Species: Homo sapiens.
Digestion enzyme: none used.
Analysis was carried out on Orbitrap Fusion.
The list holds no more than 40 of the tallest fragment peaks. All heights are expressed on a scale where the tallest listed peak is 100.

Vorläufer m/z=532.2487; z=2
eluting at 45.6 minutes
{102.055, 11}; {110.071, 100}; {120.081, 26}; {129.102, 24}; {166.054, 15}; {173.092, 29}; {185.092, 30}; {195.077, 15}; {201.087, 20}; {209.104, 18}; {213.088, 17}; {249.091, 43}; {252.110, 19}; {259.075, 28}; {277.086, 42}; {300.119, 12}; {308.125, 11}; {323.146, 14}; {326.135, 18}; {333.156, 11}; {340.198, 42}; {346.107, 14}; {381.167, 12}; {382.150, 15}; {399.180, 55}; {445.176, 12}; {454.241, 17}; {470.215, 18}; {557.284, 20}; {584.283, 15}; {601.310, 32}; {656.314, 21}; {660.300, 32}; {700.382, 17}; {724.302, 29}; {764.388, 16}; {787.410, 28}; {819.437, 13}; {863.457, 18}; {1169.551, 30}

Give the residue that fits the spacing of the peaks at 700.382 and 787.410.
A gap of 87.028 fits serine (S), residue mass 87.032.

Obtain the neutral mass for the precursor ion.
In daltons, 1062.483, from (m/z − 1.00728) × 2.

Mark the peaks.
340.198 y3 | 454.241 y4 | 601.310 y5 | 700.382 y6 | 787.410 y7 | 277.086 b2 | 724.302 b6 | 584.283 y5-17 | 213.088 b2-64 | 259.075 b2-18 | 300.119 b3-64 | 346.107 b3-18 | 445.176 b4-18 | 660.300 b6-64 | 249.091 a2 | 209.104 int HA | 252.110 int NH | 323.146 int NHA | 399.180 int FNH | 470.215 int FNHA | 102.055 E immonium | 110.071 H immonium | 120.081 F immonium

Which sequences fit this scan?
M(ox)ESVFNHAI
Confidence: almost certain, 99%

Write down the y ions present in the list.
y3, y4, y5, y6 and y7.